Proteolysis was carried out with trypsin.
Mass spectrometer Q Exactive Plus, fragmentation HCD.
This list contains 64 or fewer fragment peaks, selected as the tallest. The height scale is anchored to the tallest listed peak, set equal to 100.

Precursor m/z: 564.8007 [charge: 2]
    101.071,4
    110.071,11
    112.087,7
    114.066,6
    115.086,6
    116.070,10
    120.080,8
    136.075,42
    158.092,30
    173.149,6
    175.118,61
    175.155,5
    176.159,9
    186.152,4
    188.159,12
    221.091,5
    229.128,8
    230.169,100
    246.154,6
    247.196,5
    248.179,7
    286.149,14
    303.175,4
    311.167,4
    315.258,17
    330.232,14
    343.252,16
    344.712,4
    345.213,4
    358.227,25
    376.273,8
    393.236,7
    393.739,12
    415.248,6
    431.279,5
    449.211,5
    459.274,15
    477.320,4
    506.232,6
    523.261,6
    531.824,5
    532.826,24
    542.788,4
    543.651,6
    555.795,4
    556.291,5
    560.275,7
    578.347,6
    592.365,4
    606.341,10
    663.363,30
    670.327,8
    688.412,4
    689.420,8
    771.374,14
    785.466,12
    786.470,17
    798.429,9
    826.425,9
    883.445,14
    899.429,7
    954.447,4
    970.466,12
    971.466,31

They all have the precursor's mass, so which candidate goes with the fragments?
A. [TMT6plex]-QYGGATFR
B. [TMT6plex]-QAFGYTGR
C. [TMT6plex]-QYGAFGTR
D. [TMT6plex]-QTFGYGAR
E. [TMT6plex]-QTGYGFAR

The answer is D. Matching the b and y ions to the spectrum gives 3 for A, 3 for B, 3 for C, 12 for D and 7 for E.

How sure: 0.99
Marked peaks: 101.07 -> imm(Q), 112.09 -> imm(R-NH3), 120.08 -> imm(F), 136.08 -> imm(Y), 158.09 -> y1-NH3+, 175.12 -> y1+, 221.09 -> internal GY, 229.13 -> y2-NH3+, 230.17 -> tag ion, 246.15 -> y2+, 286.15 -> y3-NH3+, 303.18 -> y3+, 330.23 -> a1+, 358.23 -> b1+, 431.28 -> a2+, 449.21 -> y4-NH3+, 459.27 -> b2+, 506.23 -> y5-NH3+, 523.26 -> y5+, 555.80 -> precursor-H2O++, 556.29 -> precursor-NH3++, 578.35 -> a3+, 606.34 -> b3+, 663.36 -> b4+, 670.33 -> y6+, 771.37 -> y7+, 798.43 -> a5+, 826.43 -> b5+, 883.45 -> b6+